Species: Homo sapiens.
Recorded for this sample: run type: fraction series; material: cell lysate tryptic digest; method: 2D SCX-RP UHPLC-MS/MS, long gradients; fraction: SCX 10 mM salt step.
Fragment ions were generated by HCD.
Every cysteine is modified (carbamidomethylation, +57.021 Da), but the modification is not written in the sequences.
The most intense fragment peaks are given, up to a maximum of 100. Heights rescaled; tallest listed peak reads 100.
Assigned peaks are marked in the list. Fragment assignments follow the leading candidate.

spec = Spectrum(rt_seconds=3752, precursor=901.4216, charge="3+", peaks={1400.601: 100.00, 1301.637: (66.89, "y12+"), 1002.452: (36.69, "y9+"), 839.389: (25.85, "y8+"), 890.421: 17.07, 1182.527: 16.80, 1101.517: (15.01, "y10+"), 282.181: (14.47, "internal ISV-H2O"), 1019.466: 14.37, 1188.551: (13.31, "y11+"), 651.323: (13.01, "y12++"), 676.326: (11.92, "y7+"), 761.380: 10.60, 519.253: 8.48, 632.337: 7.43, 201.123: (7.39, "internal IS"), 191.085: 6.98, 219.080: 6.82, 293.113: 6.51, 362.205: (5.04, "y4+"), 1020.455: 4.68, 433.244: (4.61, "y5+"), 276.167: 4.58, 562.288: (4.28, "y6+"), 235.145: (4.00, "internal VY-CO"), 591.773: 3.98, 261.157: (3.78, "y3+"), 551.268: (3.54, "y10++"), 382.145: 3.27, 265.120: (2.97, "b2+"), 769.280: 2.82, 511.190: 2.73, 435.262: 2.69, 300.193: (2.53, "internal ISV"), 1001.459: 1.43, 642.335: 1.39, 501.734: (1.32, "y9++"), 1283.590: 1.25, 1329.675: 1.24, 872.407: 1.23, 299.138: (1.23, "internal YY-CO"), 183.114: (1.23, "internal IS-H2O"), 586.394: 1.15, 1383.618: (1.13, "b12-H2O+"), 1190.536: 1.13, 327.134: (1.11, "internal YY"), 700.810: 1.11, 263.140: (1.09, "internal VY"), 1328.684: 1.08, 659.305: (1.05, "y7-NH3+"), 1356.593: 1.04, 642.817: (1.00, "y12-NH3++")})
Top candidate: TYHGDSDLQLDRISVYYNEATGGK
Assignment confidence: 0.90
Chemical formula: C117H176N32O42 | Precursor error: -7.0 ppm | Matched intensity: 51% | Bonds covered: 11 of 23 | Protein: Tubulin beta chain (TUBB, P07437) | Position in protein: 35-58 | Protein's organism: Homo sapiens | Order not fixed by the main ion series: T1-Y2, H3-R12, G22-K24